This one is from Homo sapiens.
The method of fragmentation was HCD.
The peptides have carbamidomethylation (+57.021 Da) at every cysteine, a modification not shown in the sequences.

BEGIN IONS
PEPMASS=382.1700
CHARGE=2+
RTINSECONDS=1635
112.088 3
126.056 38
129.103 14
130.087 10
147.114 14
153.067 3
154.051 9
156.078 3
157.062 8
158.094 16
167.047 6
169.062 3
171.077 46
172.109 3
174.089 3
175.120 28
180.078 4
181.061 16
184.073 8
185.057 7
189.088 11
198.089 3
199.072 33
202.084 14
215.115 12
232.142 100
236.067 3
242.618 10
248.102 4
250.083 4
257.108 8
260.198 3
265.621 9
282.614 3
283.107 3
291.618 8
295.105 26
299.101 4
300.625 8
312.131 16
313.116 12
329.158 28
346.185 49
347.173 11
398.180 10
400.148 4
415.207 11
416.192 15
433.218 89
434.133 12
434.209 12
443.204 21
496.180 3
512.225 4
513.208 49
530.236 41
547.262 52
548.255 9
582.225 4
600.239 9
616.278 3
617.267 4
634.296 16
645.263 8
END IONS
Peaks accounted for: y1 +R at 175.120 | y2 +G at 232.142 | y3 +N at 346.185 | y4 +S at 433.218 | y5 +N at 547.262 | y6 +S at 634.296 | y1-NH3 at 158.094 | y2-NH3 at 215.115 | y3-NH3 at 329.158 | y4-H2O at 415.207 | y4-NH3 at 416.192 | y5-NH3 at 530.236 | y5-NH3++ at 265.621 | y6-H2O at 616.278 | y6-NH3 at 617.267 | b2-H2O at 199.072 | b3-H2O at 313.116 | b4-H2O at 400.148 | a2 at 189.088 | int(SN-CO) at 174.089 | int(SN-H2O) at 184.073 | int(SN) at 202.084 | imm. R-NH3 at 112.088
Peptide: ESNSNGR
How sure: 90%
PTMs: none
Monoisotopic mass: 762.3256 Da
Protein match: Pleckstrin (PLEK, P08567)
Position in protein: 301-307
Protein's organism: Homo sapiens
Residues the ladder does not order: none